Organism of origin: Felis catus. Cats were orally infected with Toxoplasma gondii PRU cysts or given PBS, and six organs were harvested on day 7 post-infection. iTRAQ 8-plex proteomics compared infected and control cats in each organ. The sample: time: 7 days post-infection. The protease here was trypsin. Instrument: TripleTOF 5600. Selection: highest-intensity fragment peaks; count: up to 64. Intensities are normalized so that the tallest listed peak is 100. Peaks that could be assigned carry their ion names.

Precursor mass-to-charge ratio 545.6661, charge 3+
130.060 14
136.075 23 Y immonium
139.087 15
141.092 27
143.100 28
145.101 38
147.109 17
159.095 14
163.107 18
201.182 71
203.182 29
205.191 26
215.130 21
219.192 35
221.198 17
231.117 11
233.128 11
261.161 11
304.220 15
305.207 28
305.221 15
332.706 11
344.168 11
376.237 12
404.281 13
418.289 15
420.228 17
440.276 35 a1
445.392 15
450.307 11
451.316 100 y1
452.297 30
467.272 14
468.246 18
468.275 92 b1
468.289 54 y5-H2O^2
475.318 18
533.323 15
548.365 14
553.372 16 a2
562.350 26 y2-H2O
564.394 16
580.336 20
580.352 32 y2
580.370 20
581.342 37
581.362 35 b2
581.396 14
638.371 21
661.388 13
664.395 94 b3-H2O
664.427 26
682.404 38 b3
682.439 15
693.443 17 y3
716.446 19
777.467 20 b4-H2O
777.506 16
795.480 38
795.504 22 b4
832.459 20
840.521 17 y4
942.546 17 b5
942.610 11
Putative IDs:
#1 [iTRAQ8plex]-YITLFIEK[iTRAQ8plex] 99%
Mods: an iTRAQ 8-plex tag on the N-terminus and an iTRAQ 8-plex tag on K8
Elemental formula: C65[13C]14H127N15[15N]2O19
Precursor mass error: -8.5 ppm
Share of listed intensity explained: 40%
Backbone bonds with an ion: 7 of 7
Protein: STAM binding protein (STAMBP, A0ABI7XGZ9)
Observed mass: 1633.976 Da
Order taken from the database: none